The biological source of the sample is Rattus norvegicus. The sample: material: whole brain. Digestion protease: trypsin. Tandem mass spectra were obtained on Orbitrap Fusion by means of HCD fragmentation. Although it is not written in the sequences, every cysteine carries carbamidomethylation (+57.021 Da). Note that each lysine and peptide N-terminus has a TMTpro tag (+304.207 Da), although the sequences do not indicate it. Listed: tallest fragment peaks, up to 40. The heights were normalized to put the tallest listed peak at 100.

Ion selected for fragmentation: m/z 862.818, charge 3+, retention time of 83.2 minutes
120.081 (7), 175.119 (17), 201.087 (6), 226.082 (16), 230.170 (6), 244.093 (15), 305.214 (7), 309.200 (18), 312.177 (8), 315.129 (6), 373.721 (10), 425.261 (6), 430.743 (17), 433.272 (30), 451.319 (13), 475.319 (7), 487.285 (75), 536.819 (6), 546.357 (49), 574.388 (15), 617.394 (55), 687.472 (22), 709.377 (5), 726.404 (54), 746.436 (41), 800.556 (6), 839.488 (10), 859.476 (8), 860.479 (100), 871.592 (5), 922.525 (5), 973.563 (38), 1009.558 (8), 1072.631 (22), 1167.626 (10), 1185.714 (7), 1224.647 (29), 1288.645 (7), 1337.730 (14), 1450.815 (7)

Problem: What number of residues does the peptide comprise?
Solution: It contains 21 residues.

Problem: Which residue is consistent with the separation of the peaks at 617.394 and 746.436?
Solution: The gap comes to 129.042. The residue that fits is glutamate (E), residue mass 129.043.

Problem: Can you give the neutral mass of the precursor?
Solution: It comes to 2585.432 Da, via (m/z − 1.00728) × 3.

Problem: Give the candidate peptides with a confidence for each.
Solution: QLAENLVIIGGTSM[+15.9949]LPGFLHR
Reliability: 0.99
Could also be: none

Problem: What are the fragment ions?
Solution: 175.12 -> y_1+, 312.18 -> y_2+, 425.26 -> y_3+, 726.40 -> y_6+, 839.49 -> y_7+, 1288.65 -> y_12+, 433.27 -> b_1+, 546.36 -> b_2+, 617.39 -> b_3+, 746.44 -> b_4+, 860.48 -> b_5+, 973.56 -> b_6+, 1072.63 -> b_7+, 1185.71 -> b_8+, 709.38 -> y_6-NH3+, 922.53 -> y_8-CH4SO+, 1009.56 -> y_9-CH4SO+, 1167.63 -> y_11-CH4SO+, 1224.65 -> y_12-CH4SO+, 1337.73 -> y_13-CH4SO+, 1450.82 -> y_14-CH4SO+, 201.09 -> internal-AE, 226.08 -> internal-EN-H2O, 244.09 -> internal-EN, 315.13 -> internal-AEN, 120.08 -> immonium F, 305.21 -> tag ion

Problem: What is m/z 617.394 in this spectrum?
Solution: The ion b_3+ gives the peak at m/z 617.394; it corresponds to the first 3 residues (QLA), charge 1+.

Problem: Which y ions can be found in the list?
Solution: y1, y2, y3, y6, y7 and y12.